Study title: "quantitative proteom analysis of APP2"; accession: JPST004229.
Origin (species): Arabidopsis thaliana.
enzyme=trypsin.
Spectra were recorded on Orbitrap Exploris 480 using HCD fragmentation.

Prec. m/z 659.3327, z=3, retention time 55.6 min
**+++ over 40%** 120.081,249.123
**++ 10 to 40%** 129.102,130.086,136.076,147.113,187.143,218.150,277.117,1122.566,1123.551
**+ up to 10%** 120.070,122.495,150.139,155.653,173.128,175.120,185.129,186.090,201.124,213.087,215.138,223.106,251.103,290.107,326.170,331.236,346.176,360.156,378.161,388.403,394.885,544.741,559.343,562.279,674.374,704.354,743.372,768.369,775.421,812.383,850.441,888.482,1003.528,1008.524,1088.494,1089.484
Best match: FETLSYLPDLTDVELAK with a sodium ion in place of a proton (+21.982 Da) (unlocalised) (high)
Observed mass: 1974.976 Da
Peak labels: 120.081 = Imm-F | 249.123 = a2 | 1122.566 = y10 | 129.102 = y1-H2O | 277.117 = b2 | 147.113 = y1 | 136.076 = Imm-Y | 130.086 = y1-NH3 | 187.143 = internal-TL-CO | 218.150 = y2 | 775.421 = y7 | 850.441 = y15++ | 559.343 = y5 | 215.138 = internal-TL | 674.374 = y6 | 331.236 = y3 | 223.106 = internal-SY-CO | 251.103 = internal-SY | 743.372 = y13++ | 360.156 = b3-H2O | 1088.494 = b9 | 201.124 = y2-NH3 | 185.129 = internal-LA | 378.161 = b3